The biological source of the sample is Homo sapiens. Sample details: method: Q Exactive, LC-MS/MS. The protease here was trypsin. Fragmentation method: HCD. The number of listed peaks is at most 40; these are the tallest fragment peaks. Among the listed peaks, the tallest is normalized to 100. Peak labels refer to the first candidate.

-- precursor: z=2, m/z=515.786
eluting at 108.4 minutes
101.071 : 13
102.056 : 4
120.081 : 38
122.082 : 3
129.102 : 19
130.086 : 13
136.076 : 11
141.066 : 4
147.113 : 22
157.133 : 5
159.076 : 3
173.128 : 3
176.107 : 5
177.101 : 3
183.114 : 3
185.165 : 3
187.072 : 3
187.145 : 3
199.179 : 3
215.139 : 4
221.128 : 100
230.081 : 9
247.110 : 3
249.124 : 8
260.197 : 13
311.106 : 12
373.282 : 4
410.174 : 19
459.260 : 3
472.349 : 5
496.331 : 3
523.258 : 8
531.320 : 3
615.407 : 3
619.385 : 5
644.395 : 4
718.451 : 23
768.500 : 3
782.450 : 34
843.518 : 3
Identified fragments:
ion	m/z
y1+ +K	147.11
y2+ +L	260.20
y3+ +L	373.28
y4+ +V	472.35
y5+ +M(+15.99)	619.39
y6+ +Y	782.45
b2+ +TF	249.12
y1-H2O+	129.10
y1-NH3+	130.09
y6-CH4SO+	718.45
a2+	221.13
internal-M(+15.99)V	247.11
internal-YM(+15.99)	311.11
internal-YM(+15.99)V	410.17
internal-YM(+15.99)VL	523.26
immonium F	120.08
immonium Y	136.08
Candidate sequences:
1) TFYM(+15.99)VLLK: 99%
Mods: oxidation on M4; Elemental formula: C50H79N9O12S; Theoretical neutral mass: 1029.5569 Da; Matched intensity: 78%; Backbone bonds with an ion: 6 of 7; Order taken from the database: T1-F2